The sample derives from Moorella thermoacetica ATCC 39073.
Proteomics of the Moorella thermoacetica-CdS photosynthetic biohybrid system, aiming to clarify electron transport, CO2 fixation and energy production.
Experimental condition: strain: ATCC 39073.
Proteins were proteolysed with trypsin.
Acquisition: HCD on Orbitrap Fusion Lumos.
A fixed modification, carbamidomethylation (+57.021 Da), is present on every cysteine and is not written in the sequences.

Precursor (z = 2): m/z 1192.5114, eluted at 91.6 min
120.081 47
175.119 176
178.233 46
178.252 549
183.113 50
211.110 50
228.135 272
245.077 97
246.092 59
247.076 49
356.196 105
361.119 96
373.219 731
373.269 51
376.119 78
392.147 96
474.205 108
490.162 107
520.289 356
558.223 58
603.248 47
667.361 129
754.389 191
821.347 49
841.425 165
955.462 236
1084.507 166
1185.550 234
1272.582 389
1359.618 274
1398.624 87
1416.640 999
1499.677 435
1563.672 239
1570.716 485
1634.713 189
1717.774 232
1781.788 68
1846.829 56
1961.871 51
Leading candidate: LNMDEFAM[+15.9949]GSSTENSSFFPTR (99%)
Formula: C101H150N26O37S2
Calculated monoisotopic mass: 2383.0097 Da
Bonds covered: 17 of 20
Neutral mass: 2383.008 Da
Order not fixed by the main ion series: L1-N2, M3-D4, P19-T20
Peak labels:
120.081 47 imm F
175.119 176 y1
178.233 46 unknown
178.252 549 unknown
183.113 50 unknown
211.110 50 b2-NH3
228.135 272 b2
245.077 97 internal DE
246.092 59 internal NM
247.076 49 internal MD
356.196 105 y3-NH3
361.119 96 internal NMD
373.219 731 y3
373.269 51 unknown
376.119 78 internal MDE
392.147 96 internal DEF
474.205 108 b4
490.162 107 internal NMDE
520.289 356 y4
558.223 58 unknown
603.248 47 b5
667.361 129 y5
754.389 191 y6
821.347 49 b7
841.425 165 y7
955.462 236 y8
1084.507 166 y9
1185.550 234 y10
1272.582 389 y11
1359.618 274 y12
1398.624 87 y13-H2O
1416.640 999 y13
1499.677 435 y14-CH4SO
1563.672 239 y14
1570.716 485 y15-CH4SO
1634.713 189 y15
1717.774 232 y16-CH4SO
1781.788 68 y16
1846.829 56 y17-CH4SO
1961.871 51 unknown